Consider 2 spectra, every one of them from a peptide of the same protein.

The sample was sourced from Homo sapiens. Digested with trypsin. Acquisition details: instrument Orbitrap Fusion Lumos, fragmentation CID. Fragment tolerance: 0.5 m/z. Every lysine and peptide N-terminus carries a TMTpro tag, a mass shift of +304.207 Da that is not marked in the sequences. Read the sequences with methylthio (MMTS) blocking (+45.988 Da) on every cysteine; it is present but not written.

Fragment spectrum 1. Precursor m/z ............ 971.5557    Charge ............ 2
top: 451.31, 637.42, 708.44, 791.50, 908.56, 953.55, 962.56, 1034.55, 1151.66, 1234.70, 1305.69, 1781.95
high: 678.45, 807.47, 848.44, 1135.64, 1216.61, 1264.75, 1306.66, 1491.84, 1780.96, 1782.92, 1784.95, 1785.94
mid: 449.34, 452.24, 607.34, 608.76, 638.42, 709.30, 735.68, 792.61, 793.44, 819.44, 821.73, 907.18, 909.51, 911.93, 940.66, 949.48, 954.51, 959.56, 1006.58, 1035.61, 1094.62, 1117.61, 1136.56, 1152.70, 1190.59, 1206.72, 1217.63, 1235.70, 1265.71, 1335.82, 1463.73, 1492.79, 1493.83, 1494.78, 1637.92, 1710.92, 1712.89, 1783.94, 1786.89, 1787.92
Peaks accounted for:
* 451.31 = y_1+ +K
* 637.42 = y_2+ +W
* 708.44 = y_3+ +A
* 807.47 = y_4+ +V
* 908.56 = y_5+ +T
* 1094.62 = y_6+ +W
* 1151.66 = y_7+ +G
* 1264.75 = y_8+ +L
* 1335.82 = y_9+ +A
* 1493.83 = y_11+ +GT
* 449.34 = b_2+ +GS
* 607.34 = b_4+ +GT
* 678.45 = b_5+ +A
* 791.50 = b_6+ +L
* 848.44 = b_7+ +G
* 1034.55 = b_8+ +W
* 1135.64 = b_9+ +T
* 1234.70 = b_10+ +V
* 1305.69 = b_11+ +A
* 1491.84 = b_12+ +W
* 1117.61 = b_9-H2O+
* 1216.61 = b_10-H2O+
* 1006.58 = a_8+
* 1206.72 = a_10+
* 962.56 = precursor-H2O++
* 452.24 = y_1+ M+1
* 638.42 = y_2+ M+1
* 709.30 = y_3+ M+1
* 792.61 = b_6+ M+1
* 909.51 = y_5+ M+1
* 1035.61 = b_8+ M+1
* 1136.56 = b_9+ M+1
* 1152.70 = y_7+ M+1
* 1217.63 = b_10-H2O+ M+1
* 1235.70 = b_10+ M+1
* 1265.71 = y_8+ M+1
* 1306.66 = b_11+ M+1
* 1492.79 = b_12+ M+1
* 1494.78 = y_11+ M+1
Putative peptide: GSGTALGWTVAWK
Estimated confidence: confident, 99%
Lower-ranked matches: none in contention

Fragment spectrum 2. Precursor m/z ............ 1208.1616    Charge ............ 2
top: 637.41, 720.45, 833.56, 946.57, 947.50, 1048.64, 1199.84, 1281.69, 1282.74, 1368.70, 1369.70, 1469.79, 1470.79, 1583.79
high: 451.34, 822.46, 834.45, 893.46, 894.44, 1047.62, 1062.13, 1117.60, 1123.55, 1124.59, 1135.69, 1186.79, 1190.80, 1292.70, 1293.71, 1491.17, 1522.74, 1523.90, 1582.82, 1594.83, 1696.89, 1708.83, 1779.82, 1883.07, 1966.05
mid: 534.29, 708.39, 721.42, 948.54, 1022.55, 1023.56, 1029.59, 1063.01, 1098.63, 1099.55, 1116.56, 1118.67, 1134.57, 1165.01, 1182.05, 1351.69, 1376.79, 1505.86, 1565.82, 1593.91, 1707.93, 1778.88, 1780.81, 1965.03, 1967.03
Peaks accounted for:
* 451.34 = y_1+ +K
* 637.41 = y_2+ +W
* 708.39 = y_3+ +A
* 822.46 = y_4+ +N
* 893.46 = y_5+ +A
* 1022.55 = y_6+ +E
* 1123.55 = y_7+ +T
* 1281.69 = y_9+ +GT
* 1368.70 = y_10+ +S
* 1469.79 = y_11+ +T
* 1582.82 = y_12+ +L
* 534.29 = b_2+ +TQ
* 720.45 = b_3+ +W
* 833.56 = b_4+ +L
* 946.57 = b_5+ +L
* 1047.62 = b_6+ +T
* 1134.57 = b_7+ +S
* 1292.70 = b_9+ +GT
* 1522.74 = b_11+ +TE
* 1593.91 = b_12+ +A
* 1707.93 = b_13+ +N
* 1778.88 = b_14+ +A
* 1965.03 = b_15+ +W
* 1351.69 = y_10-NH3+
* 1029.59 = b_6-H2O+
* 1116.56 = b_7-H2O+
* 1117.60 = b_7-NH3+
* 1376.79 = b_10-NH3+
* 1505.86 = b_11-NH3+
* 1565.82 = y_12-NH3+ or a_12+
* 721.42 = b_3+ M+1
* 834.45 = b_4+ M+1
* 947.50 = b_5+ M+1
* 1118.67 = b_7-NH3+ M+1
* 1282.74 = y_9+ M+1
* 1369.70 = y_10+ M+1
* 1523.90 = b_11+ M+1
Putative peptide: TQWLLTSGTTEANAWK
Estimated confidence: confident, 99%
Lower-ranked matches: none in contention

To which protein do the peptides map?
Streptavidin (P22629, Streptomyces avidinii).

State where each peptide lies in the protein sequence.
GSGTALGWTVAWK (92-104), TQWLLTSGTTEANAWK (130-145).

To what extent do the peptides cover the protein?
Covered: 29 of 183 residues = 16%.